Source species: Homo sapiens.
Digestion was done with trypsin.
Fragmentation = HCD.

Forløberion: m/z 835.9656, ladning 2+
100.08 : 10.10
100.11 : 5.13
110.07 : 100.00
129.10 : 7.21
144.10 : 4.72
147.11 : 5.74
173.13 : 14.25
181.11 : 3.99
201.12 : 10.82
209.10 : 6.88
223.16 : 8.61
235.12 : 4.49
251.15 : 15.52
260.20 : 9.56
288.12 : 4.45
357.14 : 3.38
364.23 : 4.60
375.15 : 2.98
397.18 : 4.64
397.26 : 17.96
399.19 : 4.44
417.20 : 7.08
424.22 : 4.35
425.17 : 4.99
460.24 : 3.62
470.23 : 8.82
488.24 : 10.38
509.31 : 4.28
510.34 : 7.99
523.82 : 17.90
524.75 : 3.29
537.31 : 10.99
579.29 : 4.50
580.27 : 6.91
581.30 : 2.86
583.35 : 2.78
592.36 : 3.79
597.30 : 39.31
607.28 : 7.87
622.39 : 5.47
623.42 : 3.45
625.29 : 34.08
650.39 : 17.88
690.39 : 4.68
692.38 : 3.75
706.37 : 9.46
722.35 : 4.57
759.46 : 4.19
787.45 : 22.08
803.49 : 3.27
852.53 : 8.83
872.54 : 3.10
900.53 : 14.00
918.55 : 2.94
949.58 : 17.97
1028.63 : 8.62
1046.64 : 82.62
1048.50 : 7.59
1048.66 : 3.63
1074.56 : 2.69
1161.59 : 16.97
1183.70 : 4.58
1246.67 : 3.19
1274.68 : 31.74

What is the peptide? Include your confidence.
SITDAHPPGTAILHIK (99%)

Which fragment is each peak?
- 110.07: Imm-H
- 129.10: y(1)-H2O
- 147.11: y(1)
- 173.13: a(2)
- 181.11: internal AH-CO
- 201.12: b(2)
- 209.10: internal AH
- 223.16: internal LH-CO
- 235.12: internal HP
- 251.15: internal LH
- 260.20: y(2)
- 288.12: internal TDA
- 364.23: internal ILH
- 397.26: y(3)
- 399.19: b(4)-H2O
- 417.20: b(4)
- 424.22: internal PPGTA
- 460.24: a(5)
- 470.23: b(5)-H2O
- 488.24: b(5)
- 510.34: y(4)
- 523.82: y(10)++
- 524.75: b(11)++
- 537.31: internal PPGTAI
- 581.30: b(12)++
- 583.35: y(11)-H2O++
- 592.36: y(11)++
- 597.30: a(6)
- 607.28: b(6)-H2O
- 623.42: y(5)
- 625.29: b(6)
- 706.37: b(14)++
- 722.35: b(7)
- 852.53: y(8)
- 949.58: y(9)
- 1028.63: y(10)-H2O
- 1046.64: y(10)
- 1048.50: b(11)
- 1161.59: b(12)
- 1183.70: y(11)
- 1246.67: a(13)
- 1274.68: b(13)

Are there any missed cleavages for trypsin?
It has none.

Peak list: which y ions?
y1, y2, y3, y4, y5, y8, y9, y10 and y11.